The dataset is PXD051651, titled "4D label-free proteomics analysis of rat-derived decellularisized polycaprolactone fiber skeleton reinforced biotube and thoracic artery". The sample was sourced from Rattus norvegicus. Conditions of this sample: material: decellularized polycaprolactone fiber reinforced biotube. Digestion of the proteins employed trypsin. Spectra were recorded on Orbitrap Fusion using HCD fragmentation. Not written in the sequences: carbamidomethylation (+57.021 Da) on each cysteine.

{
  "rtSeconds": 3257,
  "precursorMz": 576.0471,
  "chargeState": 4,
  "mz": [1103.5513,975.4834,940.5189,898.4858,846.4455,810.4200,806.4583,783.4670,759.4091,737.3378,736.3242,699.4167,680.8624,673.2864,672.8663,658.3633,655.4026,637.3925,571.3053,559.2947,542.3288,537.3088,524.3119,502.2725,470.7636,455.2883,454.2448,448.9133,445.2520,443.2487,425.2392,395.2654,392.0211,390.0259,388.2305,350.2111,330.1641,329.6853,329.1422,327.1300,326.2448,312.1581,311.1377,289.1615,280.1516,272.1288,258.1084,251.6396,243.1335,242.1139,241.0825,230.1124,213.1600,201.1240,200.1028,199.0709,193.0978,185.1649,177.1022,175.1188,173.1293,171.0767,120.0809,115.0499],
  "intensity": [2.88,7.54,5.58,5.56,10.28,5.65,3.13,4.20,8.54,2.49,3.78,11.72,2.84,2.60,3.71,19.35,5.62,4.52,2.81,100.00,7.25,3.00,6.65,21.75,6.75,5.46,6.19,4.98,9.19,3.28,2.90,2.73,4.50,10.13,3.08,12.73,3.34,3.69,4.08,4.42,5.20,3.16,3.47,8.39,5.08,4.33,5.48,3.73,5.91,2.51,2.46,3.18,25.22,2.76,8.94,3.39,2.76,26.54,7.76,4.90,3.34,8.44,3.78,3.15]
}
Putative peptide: IVLESLQDTQAQESTVGGGVNR
Confidence in the match: 99%
Alternative assignments: -
Precursor error: -0.7 ppm | From protein: Collagen alpha-1(XIV) chain (Col14a1, A6HRH1) | Protein positions: 948-969 | Taxon: Rattus norvegicus | Neutral mass: 2300.159 Da | Order not fixed by the main ion series: I1-V2, S5-L6, T9-A11
Assignments:
| m/z | ion |
|---|---|
| 115.05 | int GG |
| 173.13 | int SL-CO |
| 175.12 | y1 |
| 185.16 | a2 |
| 200.10 | int QA |
| 201.12 | int SL |
| 213.16 | b2 |
| 230.11 | int TQ |
| 243.13 | int LE |
| 251.64 | y5(2+) |
| 258.11 | int QE |
| 280.15 | y6(2+) |
| 289.16 | y2 |
| 312.16 | int LES-H2O |
| 326.24 | b3 |
| 329.69 | y7(2+) |
| 330.16 | int LES |
| 388.23 | y3 |
| 443.25 | int LESL |
| 445.25 | y4 |
| 455.29 | b4 |
| 502.27 | y5 |
| 524.31 | b5-H2O |
| 559.29 | y6 |
| 637.39 | b6-H2O |
| 655.40 | b6 |
| 658.36 | y7 |
| 759.41 | y8 |
| 783.47 | b7 |
| 846.45 | y9 |
| 898.49 | b8 |
| 975.48 | y10 |
| 1103.55 | y11 |